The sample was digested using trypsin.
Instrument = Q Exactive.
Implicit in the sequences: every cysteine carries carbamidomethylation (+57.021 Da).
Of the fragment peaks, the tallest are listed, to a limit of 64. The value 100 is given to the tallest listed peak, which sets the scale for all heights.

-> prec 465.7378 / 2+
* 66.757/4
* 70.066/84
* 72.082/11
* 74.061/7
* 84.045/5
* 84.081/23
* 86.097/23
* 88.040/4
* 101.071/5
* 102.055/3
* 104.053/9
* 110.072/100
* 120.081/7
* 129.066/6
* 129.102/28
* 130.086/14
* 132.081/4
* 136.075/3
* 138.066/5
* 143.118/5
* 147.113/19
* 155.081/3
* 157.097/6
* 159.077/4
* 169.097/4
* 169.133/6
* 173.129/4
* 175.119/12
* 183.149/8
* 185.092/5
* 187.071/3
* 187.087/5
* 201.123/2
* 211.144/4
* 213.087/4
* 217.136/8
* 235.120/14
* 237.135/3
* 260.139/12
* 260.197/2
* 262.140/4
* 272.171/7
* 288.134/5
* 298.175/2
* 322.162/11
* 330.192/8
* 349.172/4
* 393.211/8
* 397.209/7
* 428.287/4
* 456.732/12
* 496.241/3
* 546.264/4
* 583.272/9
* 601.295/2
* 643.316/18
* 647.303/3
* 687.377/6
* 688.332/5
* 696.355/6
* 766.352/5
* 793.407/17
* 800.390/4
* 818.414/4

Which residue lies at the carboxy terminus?
Residue: lysine (K).

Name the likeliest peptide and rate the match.
HPLSFSDK (99%)

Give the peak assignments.
- imm H, 110.07
- imm P, 70.07
- y1-H2O, 129.10
- imm L/I, 86.10
- imm K-NH3, 84.08
- y1, 147.11
- y7, 793.41
- y1-NH3, 130.09
- b2, 235.12
- parent-H2O²⁺, 456.73
- y5, 583.27
- b3-H2O, 330.19
- internal PL-CO, 183.15
- imm F, 120.08
- y7²⁺, 397.21
- y6, 696.36
- b7-H2O, 766.35
- y2, 262.14
- imm D, 88.04
- y3, 349.17
- internal LS-CO, 173.13
- internal PL, 211.14
- y4, 496.24
- internal PLSFSD, 647.30
- internal PLS, 298.18
- internal LS, 201.12

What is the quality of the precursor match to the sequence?
That is an error of +0.4 ppm, since the calculated m/z is 465.7376.